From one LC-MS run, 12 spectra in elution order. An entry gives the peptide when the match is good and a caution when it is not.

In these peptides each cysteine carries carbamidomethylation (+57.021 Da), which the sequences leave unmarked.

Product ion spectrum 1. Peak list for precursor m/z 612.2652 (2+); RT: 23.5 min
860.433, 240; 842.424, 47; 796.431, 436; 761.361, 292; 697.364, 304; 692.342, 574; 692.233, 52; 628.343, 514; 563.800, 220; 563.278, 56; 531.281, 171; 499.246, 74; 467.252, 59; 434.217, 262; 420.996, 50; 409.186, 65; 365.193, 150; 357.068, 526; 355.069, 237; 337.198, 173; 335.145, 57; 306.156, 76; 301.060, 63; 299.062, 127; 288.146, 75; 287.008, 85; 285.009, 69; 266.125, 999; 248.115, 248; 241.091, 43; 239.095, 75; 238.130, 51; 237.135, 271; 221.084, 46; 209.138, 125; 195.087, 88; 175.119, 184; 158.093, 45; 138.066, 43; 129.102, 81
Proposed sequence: AGHVS(+79.97)PSVM(+15.99)SR
Confidence in the match: confident, 99%
Calculated monoisotopic mass: 1222.5166 Da
Bonds covered: 5 of 10
Fragment annotation: {"y1": 175.119, "y3": 409.186, "y6": 692.342, "b3": 266.125, "b4": 365.193, "y1-NH3": 158.093, "y6-CH4SO": 628.343, "y7-H3PO4": 761.361, "y8-H3PO4": 860.433, "y9-H3PO4^2+": 499.246, "b3-H2O": 248.115, "b5-H3PO4": 434.217, "a3": 238.130, "a4": 337.198, "p-H3PO4^2+": 563.278, "int. GH": 195.087, "int. HV-CO": 209.138, "int. HV": 237.135}

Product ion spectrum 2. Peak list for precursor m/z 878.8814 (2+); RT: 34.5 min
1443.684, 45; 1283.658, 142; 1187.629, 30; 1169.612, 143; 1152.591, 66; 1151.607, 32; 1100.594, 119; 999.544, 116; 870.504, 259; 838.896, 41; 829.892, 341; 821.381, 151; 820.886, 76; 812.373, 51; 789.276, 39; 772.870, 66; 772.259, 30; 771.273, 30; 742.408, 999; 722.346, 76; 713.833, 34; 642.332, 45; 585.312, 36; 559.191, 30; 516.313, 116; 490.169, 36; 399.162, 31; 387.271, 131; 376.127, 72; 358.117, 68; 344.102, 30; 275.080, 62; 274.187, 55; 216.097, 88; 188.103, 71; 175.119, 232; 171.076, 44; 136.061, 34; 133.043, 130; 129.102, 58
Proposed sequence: NTCNS(+79.97)TEKPEELVR
Confidence in the match: confident, 99%
Calculated monoisotopic mass: 1755.7499 Da
Bonds covered: 11 of 13
Fragment annotation: {"y1": 175.119, "y2": 274.187, "y3": 387.271, "y4": 516.313, "y6": 742.408, "y7": 870.504, "y8": 999.544, "y9": 1100.594, "b2": 216.097, "b3": 376.127, "b4": 490.169, "y10-H3PO4": 1169.612, "y10-H3PO4^2+": 585.312, "y11-H3PO4": 1283.658, "y11-H3PO4^2+": 642.332, "y12-H3PO4": 1443.684, "y12-H3PO4^2+": 722.346, "y13-H3PO4^2+": 772.870, "b3-H2O": 358.117, "b5-H3PO4": 559.191, "b7-H3PO4": 789.276, "a2": 188.103, "p-H3PO4^2+": 829.892, "int. CN": 275.080, "C(cam) immonium": 133.043}

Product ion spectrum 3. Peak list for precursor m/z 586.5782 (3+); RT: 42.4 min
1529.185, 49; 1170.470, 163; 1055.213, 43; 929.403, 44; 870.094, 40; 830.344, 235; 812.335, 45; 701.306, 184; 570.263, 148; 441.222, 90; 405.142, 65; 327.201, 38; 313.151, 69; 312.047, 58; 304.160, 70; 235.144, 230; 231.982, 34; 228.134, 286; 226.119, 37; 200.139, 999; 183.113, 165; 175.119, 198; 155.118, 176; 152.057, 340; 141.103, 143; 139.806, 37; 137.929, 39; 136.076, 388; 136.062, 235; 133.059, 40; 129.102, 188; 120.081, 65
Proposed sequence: NIVYGS(+79.97)DVEMEHER
Confidence in the match: leaning, 75%
Close rivals: NIVY(+79.97)GSDVEMEHER, doubtful, 25%
Fragment annotation for the leading candidate: {"y1": 175.119, "y2": 304.160, "y3": 441.222, "y4": 570.263, "y5": 701.306, "y6": 830.344, "y7": 929.403, "b2": 228.134, "b3": 327.201, "y6-H2O": 812.335, "b10-H2O": 1170.470, "a2": 200.139, "Y immonium": 136.076}

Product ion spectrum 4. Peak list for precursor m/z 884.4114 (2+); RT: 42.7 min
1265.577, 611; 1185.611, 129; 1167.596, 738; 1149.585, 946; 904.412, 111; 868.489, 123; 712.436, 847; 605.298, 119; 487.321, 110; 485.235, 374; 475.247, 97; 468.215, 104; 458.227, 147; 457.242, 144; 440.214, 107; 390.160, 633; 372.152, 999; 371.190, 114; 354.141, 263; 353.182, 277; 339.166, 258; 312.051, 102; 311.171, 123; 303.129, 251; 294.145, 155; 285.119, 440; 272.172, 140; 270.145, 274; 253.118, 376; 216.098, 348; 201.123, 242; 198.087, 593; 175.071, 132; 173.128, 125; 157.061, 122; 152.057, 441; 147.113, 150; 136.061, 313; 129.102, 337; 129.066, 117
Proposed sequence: SSQSLPSDSS(+79.97)PQLQVK
Confidence in the match: leaning, 75%
Close rivals: SSQSLPSDS(+79.97)SPQLQVK, doubtful, 25%
Fragment annotation for the leading candidate: {"y1": 147.113, "y4": 487.321, "y6": 712.436, "y11": 1265.577, "b2": 175.071, "b3": 303.129, "b4": 390.160, "y1-H2O": 129.102, "y8-H3PO4": 868.489, "y11-H3PO4": 1167.596, "b2-H2O": 157.061, "b3-H2O": 285.119, "b4-H2O": 372.152, "b5-H2O": 485.235, "int. SL-CO": 173.128, "int. SQ-H2O": 198.087, "int. SL": 201.123, "int. SQ": 216.098}

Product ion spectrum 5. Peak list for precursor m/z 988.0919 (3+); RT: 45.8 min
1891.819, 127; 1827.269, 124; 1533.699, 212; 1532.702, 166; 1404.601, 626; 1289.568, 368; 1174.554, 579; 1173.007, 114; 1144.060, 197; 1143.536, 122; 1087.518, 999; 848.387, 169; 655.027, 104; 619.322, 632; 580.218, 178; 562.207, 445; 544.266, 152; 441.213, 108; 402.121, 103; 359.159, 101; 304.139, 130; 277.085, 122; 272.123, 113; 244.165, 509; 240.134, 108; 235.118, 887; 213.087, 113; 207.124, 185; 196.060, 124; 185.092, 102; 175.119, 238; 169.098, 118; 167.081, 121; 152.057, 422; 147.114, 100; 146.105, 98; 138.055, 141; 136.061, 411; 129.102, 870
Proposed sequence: EM(+15.99)PHS(+79.97)PSGPESVVKDDSPAANDLEMAR
Confidence in the match: leaning, 70%
Close rivals: EM(+15.99)PHSPSGPES(+79.97)VVKDDSPAANDLEMAR, doubtful, 10%; EM(+15.99)PHSPS(+79.97)GPESVVKDDSPAANDLEMAR, doubtful, 10%
Fragment annotation for the leading candidate: {"y1": 175.119, "y5": 619.322, "y7": 848.387, "y10": 1087.518, "y10^2+": 544.266, "y11": 1174.554, "y12": 1289.568, "y13": 1404.601, "y14": 1532.702, "b2": 277.085, "y6-NH3^2+": 359.159, "b2-CH4SO": 213.087, "b5-H3PO4": 580.218, "int. PS-H2O": 167.081, "int. PA": 169.098, "int. PS": 185.092, "int. PH-CO": 207.124, "int. PH": 235.118, "int. PAA": 240.134, "y14 isotope": 1533.699}

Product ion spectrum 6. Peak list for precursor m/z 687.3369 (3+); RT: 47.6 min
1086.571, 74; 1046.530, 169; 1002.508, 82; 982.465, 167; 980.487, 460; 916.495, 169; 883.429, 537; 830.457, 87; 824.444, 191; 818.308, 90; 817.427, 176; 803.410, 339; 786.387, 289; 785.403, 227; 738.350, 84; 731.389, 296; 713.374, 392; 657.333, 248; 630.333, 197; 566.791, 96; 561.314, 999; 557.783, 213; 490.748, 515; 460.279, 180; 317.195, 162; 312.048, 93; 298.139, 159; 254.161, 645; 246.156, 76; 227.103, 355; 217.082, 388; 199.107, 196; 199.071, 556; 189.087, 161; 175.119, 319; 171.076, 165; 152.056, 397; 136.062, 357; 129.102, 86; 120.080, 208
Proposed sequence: ESVPRPHLSEVTS(+79.97)PFAAR
Confidence in the match: confident, 98%
Calculated monoisotopic mass: 2058.9888 Da
Bonds covered: 8 of 17
Fragment annotation: {"y1": 175.119, "y2": 246.156, "y3": 317.195, "y5": 561.314, "b2": 217.082, "b7": 803.410, "b8": 916.495, "b10^2+": 566.791, "y6-H3PO4": 630.333, "y7-H3PO4": 731.389, "y8-H3PO4": 830.457, "y10-H3PO4": 1046.530, "b2-H2O": 199.071, "b3-H2O": 298.139, "b7-H2O": 785.403, "b7-NH3": 786.387, "b10-H2O^2+": 557.783, "a2": 189.087, "int. PR": 254.161, "F immonium": 120.080}

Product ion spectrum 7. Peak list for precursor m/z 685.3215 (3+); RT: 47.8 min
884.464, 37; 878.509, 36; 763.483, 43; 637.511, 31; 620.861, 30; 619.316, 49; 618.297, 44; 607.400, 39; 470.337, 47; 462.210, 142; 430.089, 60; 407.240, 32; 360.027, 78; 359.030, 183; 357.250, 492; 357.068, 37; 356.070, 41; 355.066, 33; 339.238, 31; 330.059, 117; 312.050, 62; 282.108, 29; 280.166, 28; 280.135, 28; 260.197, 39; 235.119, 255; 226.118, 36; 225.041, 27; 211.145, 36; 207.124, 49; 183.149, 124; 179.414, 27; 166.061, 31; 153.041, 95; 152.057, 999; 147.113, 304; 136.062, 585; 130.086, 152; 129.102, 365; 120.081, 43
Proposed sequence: GVPHSAS(+79.97)PVS(+79.97)PDGVHIPLK
Confidence in the match: leaning, 70%
Close rivals: GVPHS(+79.97)ASPVS(+79.97)PDGVHIPLK, doubtful, 20%
Fragment annotation for the leading candidate: {"y1": 147.113, "y2": 260.197, "y3": 357.250, "y4": 470.337, "y7": 763.483, "y8": 878.509, "y1-NH3": 130.086, "y3-H2O": 339.238, "y12-H3PO4^2+": 620.861, "b7-H3PO4": 618.297, "a2": 129.102, "int. GVHI": 407.240}

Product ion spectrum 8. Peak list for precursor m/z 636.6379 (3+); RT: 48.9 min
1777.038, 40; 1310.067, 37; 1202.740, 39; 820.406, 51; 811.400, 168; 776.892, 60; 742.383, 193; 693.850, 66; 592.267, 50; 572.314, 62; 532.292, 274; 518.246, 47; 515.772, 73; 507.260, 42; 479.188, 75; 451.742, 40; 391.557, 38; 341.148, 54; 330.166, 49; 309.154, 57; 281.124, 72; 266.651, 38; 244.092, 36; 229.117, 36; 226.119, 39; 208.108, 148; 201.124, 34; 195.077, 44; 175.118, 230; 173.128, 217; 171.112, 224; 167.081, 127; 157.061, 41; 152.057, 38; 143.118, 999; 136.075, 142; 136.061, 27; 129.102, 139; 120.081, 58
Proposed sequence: GLSS(+79.97)PNELQAAIDSNRR
Confidence in the match: confident, 98%
Calculated monoisotopic mass: 1906.8898 Da
Bonds covered: 8 of 16
Fragment annotation: {"y1": 175.118, "y4": 532.292, "y4^2+": 266.651, "y8^2+": 451.742, "y9^2+": 515.772, "y10^2+": 572.314, "y12^2+": 693.850, "y13^2+": 742.383, "b2": 171.112, "y9-NH3^2+": 507.260, "y14-H3PO4^2+": 776.892, "y15-H3PO4^2+": 820.406, "a2": 143.118, "int. LS-CO": 173.128, "int. LS": 201.124, "int. ID": 229.117, "int. NE": 244.092, "int. PNE": 341.148}

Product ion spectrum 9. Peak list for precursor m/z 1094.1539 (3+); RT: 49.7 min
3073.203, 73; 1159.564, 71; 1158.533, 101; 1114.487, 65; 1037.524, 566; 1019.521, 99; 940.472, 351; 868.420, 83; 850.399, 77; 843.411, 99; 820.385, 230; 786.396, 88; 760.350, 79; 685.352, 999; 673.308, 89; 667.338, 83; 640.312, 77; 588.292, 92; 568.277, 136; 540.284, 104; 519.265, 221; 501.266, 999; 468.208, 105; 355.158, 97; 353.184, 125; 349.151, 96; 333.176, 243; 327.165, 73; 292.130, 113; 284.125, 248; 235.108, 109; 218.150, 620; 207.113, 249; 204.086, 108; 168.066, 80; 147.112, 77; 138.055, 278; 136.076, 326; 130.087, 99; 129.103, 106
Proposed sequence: AYLGYQATPSGSSGSLSTSSSSS(+79.97)PPGTPSPADAK
Confidence in the match: doubtful, 25%
Close rivals: AYLGYQATPSGSSGSLSTSSS(+79.97)SSPPGTPSPADAK, doubtful, 15%; AYLGYQATPSGSSGSLSTSSSS(+79.97)SPPGTPSPADAK, doubtful, 10%; AYLGYQATPSGSSGSLSTSS(+79.97)SSSPPGTPSPADAK, doubtful, 10%
Fragment annotation for the leading candidate: {"y1": 147.112, "y2": 218.150, "y3": 333.176, "y5": 501.266, "y6": 588.292, "y7": 685.352, "y8": 786.396, "y9": 843.411, "y10": 940.472, "y11": 1037.524, "y11^2+": 519.265, "b2": 235.108, "b5": 568.277, "b8": 868.420, "y1-H2O": 129.103, "y1-NH3": 130.087, "y7-H2O": 667.338, "y11-H2O": 1019.521, "b8-H2O": 850.399, "a2": 207.113, "a5": 540.284, "int. PAD": 284.125, "int. YQ": 292.130, "int. GYQ": 349.151, "int. PPGT": 353.184, "int. PADA": 355.158, "int. PSPAD": 468.208, "Y immonium": 136.076}

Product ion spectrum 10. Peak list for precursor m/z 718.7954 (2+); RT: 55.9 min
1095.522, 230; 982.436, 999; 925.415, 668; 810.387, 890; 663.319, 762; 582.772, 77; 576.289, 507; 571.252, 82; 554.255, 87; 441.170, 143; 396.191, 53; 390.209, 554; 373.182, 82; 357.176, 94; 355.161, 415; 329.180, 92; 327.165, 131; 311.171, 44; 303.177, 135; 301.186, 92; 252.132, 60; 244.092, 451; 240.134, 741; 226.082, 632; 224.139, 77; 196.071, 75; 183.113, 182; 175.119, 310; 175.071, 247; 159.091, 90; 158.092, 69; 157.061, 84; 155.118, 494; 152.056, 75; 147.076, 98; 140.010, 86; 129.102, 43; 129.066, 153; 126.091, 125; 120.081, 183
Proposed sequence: SSS(+79.97)LGDFSWSQR
Confidence in the match: fairly confident, 90%
Calculated monoisotopic mass: 1435.5769 Da
Bonds covered: 10 of 11
Fragment annotation: {"y1": 175.119, "y2": 303.177, "y3": 390.209, "y4": 576.289, "y5": 663.319, "y6": 810.387, "y7": 925.415, "y8": 982.436, "y9": 1095.522, "b2": 175.071, "y1-NH3": 158.092, "y3-NH3": 373.182, "y10-H3PO4^2+": 582.772, "b2-H2O": 157.061, "b3-H3PO4": 244.092, "b4-H3PO4": 357.176, "a2": 147.076, "F immonium": 120.081, "W immonium": 159.091}

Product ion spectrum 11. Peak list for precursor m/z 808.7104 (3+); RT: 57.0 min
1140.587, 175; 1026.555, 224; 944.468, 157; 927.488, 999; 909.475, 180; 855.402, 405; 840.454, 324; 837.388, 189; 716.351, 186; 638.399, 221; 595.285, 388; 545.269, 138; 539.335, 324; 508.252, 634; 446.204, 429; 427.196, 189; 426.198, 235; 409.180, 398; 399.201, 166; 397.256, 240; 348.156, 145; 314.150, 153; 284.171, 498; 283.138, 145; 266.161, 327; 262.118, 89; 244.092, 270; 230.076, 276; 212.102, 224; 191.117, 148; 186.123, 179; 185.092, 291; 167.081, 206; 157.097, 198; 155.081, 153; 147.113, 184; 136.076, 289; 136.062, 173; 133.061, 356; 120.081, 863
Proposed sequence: GGPGSAVS(+79.97)PYPSFNVSSDVAALHK
Confidence in the match: leaning, 70%
Close rivals: GGPGS(+79.97)AVSPYPSFNVSSDVAALHK, doubtful, 15%; GGPGSAVSPYPS(+79.97)FNVSSDVAALHK, doubtful, 10%
Fragment annotation for the leading candidate: {"y1": 147.113, "y2": 284.171, "y3": 397.256, "y5": 539.335, "y6": 638.399, "y8": 840.454, "y9": 927.488, "y10": 1026.555, "y11": 1140.587, "b3": 212.102, "b6": 427.196, "y2-H2O": 266.161, "y9-H2O": 909.475, "b6-H2O": 409.180, "b7-H2O": 508.252, "b8-H3PO4": 595.285, "b10-H3PO4": 855.402, "a6": 399.201, "int. GP": 155.081, "int. PS-CO": 157.097, "int. PS-H2O": 167.081, "int. PS": 185.092, "int. FN": 262.118, "int. YPS": 348.156, "int. PSFN": 446.204, "int. PSFNV": 545.269, "F immonium": 120.081, "Y immonium": 136.076}

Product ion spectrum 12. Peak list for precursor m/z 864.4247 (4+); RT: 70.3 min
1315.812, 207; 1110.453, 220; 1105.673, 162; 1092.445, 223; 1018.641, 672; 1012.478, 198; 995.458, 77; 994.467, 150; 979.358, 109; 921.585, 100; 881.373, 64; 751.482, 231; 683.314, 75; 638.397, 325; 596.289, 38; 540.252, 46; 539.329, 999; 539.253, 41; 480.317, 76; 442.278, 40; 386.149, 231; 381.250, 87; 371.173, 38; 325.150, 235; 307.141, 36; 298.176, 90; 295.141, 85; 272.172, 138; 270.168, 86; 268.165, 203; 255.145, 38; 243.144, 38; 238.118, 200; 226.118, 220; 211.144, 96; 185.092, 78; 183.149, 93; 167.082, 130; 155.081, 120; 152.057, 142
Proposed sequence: LPGS(+79.97)VSECSLPSASAGSSPQCPLSPGLIVPGIPR
Confidence in the match: tentative, 50%
Close rivals: LPGSVS(+79.97)ECSLPSASAGSSPQCPLSPGLIVPGIPR, tentative, 40%
Fragment annotation for the leading candidate: {"y2": 272.172, "y4": 442.278, "y5": 539.329, "y5^2+": 270.168, "y6": 638.397, "y7": 751.482, "y9": 921.585, "y10": 1018.641, "y11": 1105.673, "y13": 1315.812, "b2": 211.144, "b3": 268.165, "b10": 1110.453, "y2-NH3": 255.145, "b9-H2O": 979.358, "b10-H3PO4": 1012.478, "b10-H2O": 1092.445, "a2": 183.149, "int. PG": 155.081, "int. PS-H2O": 167.082, "int. PS": 185.092, "int. PQ": 226.118, "int. SLP": 298.176, "int. CPL": 371.173, "int. PGLI": 381.250, "int. PQC": 386.149, "int. PGLIV": 480.317, "int. PQCPL": 596.289, "int. PQCPLS": 683.314}

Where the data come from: Organism of origin: Mus musculus. CD11b+ bone marrow cells lysed in 8 M urea with phosphatase inhibitors; 110 µg protein trypsin-digested; desalting and TiO2 phosphopeptide enrichment on AssayMAP Bravo; nanoLC (60 min gradient) on Q Exactive Plus, data-dependent top15. Recorded for this sample: material: CD11b+ myeloid bone marrow cells; genotype: Ptpn11 D61G heterozygous; time: 2 h; medium: serum-free medium; extract: TiO2-enriched phosphopeptides. Cleavage enzyme: trypsin.